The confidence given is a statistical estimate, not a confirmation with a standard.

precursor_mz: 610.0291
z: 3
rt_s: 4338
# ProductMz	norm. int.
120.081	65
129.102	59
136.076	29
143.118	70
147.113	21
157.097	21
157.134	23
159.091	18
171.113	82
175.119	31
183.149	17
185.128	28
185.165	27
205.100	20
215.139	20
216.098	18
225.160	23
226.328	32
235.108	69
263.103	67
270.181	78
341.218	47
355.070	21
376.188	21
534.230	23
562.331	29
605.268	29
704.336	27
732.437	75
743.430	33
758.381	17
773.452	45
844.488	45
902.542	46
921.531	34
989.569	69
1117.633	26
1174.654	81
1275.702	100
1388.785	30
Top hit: GLVAVITGGASGLGLSTAKR
Probability correct: 99%
Source protein: 3-hydroxyacyl-CoA dehydrogenase type-2 (Hsd17b10, O70351)
Residues: 10-29
Taxon: Rattus norvegicus
Observed mass: 1827.065 Da
Ion assignments:
| m/z | ion |
|---|---|
| 175.119 | y(1) |
| 562.331 | y(5) |
| 732.437 | y(7) |
| 902.542 | y(9) |
| 989.569 | y(10) |
| 1117.633 | y(12) |
| 1174.654 | y(13) |
| 1275.702 | y(14) |
| 1388.785 | y(15) |
| 171.113 | b(2) |
| 270.181 | b(3) |
| 341.218 | b(4) |
| 143.118 | a(2) |
| 215.139 | IT internal |
| 216.098 | TGG internal |

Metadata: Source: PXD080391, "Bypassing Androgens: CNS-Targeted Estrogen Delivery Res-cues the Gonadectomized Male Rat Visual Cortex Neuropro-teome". The sample originates from Rattus norvegicus. Proteins were proteolysed with trypsin. The instrument used was Orbitrap Exploris 480.